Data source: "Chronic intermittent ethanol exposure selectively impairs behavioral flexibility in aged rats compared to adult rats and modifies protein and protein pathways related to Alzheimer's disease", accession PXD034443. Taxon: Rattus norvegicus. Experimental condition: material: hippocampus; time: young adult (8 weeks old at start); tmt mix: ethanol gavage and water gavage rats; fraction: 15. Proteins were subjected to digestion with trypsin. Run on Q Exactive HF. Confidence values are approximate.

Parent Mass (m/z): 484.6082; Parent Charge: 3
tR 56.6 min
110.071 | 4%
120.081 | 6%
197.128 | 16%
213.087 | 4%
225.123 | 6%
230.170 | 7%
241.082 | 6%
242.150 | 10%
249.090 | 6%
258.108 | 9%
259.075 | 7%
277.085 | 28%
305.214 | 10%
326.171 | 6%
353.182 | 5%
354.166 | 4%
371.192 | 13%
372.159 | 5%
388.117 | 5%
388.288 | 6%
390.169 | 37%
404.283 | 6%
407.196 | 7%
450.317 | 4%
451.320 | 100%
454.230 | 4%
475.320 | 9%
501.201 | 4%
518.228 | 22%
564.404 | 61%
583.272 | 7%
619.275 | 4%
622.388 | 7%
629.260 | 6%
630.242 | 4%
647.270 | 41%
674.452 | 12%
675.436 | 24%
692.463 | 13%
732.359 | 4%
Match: M(ox)ELQEIQLK(tmtpro) - toss-up, 50%; else M(ox)EIQEIQLK(tmtpro) - toss-up, 50%
I/L variants: identical fragment masses.
Observed mass: 1450.803 Da
Annotation, taking the likeliest candidate:
110.071 | 4% unknown
120.081 | 6% unknown
197.128 | 16% unknown
213.087 | 4% b2-CH4SO+
225.123 | 6% unknown
230.170 | 7% unknown
241.082 | 6% unknown
242.150 | 10% LQ internal
249.090 | 6% a2+
258.108 | 9% QE internal
259.075 | 7% b2-H2O+
277.085 | 28% b2+
305.214 | 10% whole tag
326.171 | 6% b3-CH4SO+
353.182 | 5% ELQ-H2O internal
354.166 | 4% unknown
371.192 | 13% ELQ internal
372.159 | 5% b3-H2O+
388.117 | 5% unknown
388.288 | 6% unknown
390.169 | 37% b3+
404.283 | 6% unknown
407.196 | 7% unknown
450.317 | 4% unknown
451.320 | 100% y1+
454.230 | 4% b4-CH4SO+
475.320 | 9% unknown
501.201 | 4% b4-NH3+
518.228 | 22% b4+
564.404 | 61% y2+
583.272 | 7% b5-CH4SO+
619.275 | 4% a5+
622.388 | 7% unknown
629.260 | 6% b5-H2O+
630.242 | 4% b5-NH3+
647.270 | 41% b5+
674.452 | 12% y3-H2O+
675.436 | 24% y3-NH3+
692.463 | 13% y3+
732.359 | 4% unknown